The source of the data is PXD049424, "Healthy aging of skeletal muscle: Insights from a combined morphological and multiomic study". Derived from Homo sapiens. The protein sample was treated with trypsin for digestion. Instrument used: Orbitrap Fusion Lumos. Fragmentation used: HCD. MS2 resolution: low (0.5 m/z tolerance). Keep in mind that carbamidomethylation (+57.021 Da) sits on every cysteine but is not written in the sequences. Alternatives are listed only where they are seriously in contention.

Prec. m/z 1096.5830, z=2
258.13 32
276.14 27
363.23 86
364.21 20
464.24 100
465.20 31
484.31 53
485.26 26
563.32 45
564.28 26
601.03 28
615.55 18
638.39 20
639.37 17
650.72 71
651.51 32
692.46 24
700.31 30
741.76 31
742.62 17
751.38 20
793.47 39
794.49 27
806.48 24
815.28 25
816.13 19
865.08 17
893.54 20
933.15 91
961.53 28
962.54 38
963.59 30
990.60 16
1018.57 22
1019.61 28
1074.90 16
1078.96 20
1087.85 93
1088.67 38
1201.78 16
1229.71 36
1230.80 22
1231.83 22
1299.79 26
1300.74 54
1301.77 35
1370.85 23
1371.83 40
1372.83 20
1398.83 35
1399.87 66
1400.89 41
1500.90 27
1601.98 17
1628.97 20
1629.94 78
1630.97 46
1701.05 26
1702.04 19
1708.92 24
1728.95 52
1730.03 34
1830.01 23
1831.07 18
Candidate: unidentified